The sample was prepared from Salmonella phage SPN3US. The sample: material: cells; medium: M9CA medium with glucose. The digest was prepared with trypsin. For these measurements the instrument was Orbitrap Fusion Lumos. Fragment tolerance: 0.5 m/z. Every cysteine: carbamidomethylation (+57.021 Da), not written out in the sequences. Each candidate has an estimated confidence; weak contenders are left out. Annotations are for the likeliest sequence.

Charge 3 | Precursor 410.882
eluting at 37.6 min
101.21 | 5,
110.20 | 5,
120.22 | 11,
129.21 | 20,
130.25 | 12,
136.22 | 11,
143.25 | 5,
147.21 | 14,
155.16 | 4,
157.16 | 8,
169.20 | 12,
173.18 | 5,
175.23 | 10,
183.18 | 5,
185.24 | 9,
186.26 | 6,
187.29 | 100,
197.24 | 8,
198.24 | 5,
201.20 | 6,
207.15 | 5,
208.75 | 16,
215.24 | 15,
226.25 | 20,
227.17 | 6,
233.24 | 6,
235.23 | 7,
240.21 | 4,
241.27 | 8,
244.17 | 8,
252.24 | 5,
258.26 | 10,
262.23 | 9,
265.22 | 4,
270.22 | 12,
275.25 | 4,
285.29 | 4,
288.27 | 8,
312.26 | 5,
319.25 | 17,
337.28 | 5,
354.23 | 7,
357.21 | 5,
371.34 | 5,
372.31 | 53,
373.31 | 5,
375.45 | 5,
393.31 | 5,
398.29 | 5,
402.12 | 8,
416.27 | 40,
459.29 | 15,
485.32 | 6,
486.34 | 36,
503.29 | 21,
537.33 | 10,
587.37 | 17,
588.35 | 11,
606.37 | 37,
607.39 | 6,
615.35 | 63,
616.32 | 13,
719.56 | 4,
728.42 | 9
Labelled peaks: 147.21 is y(1) | 262.23 is y(2) | 319.25 is y(3) | 416.27 is y(4) | 208.75 is y(4)++ | 503.29 is y(5) | 252.24 is y(5)++ | 258.26 is b(2) | 371.34 is b(3) | 486.34 is b(4) | 615.35 is b(5) | 728.42 is b(6) | 398.29 is y(4)-H2O | 240.21 is b(2)-H2O | 354.23 is b(3)-NH3
Peptide: TRLDEISPGDK, probability 99%
Mods: none; Bonds covered: 9 of 10; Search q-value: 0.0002; Order taken from the database: T1-R2